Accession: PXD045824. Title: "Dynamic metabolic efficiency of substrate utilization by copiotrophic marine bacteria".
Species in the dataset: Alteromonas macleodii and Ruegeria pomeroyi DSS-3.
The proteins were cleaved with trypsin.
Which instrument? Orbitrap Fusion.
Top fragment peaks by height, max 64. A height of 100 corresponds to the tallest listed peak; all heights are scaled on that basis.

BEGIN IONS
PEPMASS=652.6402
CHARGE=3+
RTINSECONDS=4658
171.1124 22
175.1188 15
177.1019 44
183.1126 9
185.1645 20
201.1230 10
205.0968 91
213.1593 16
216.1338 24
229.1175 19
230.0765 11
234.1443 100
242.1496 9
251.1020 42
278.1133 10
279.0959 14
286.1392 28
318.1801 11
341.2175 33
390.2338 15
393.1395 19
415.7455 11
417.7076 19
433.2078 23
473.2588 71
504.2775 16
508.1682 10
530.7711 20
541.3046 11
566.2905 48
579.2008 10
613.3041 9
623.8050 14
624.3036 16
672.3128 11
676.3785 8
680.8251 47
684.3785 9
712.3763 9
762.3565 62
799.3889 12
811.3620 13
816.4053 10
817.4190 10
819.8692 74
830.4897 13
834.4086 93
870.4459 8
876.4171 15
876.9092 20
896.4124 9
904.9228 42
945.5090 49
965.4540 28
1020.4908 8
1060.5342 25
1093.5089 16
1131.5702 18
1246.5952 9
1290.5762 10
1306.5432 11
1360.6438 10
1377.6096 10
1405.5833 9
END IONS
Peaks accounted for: 171.1124: int. GL, 177.1019: a2, 201.1230: int. LD-CO, 205.0968: b2, 216.1338: y2-H2O, 229.1175: int. LD, 230.0765: int. ND, 234.1443: y2, 251.1020: int. DY-CO, 278.1133: int. YN, 279.0959: int. DY, 286.1392: int. GLD, 318.1801: b3, 390.2338: y4, 393.1395: int. DYN, 415.7455: y8²⁺, 433.2078: b4, 473.2588: y9²⁺, 504.2775: y5, 508.1682: int. DYND, 530.7711: y10²⁺, 566.2905: y11²⁺, 623.8050: y12²⁺, 624.3036: y12²⁺ 13C, 672.3128: y13-NH3²⁺, 680.8251: y13²⁺, 762.3565: y14²⁺, 811.3620: y15-NH3²⁺, 819.8692: y15²⁺, 830.4897: y8, 876.4171: y16²⁺, 904.9228: y17²⁺, 945.5090: y9, 1060.5342: y10, 1131.5702: y11, 1246.5952: y12, 1360.6438: y13
Rank 1: FGLDYNDAN(+0.98)DRAVNGVSK
Certainty: confident, 99%
Alternative assignments: -
Calculated mass: 1954.9021 Da
Precursor mass error: -1.7 ppm
Bonds covered: 13 of 17
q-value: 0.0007
From protein: Outer membrane porin (SPO3430, Q5LMY2)
Location: 37-54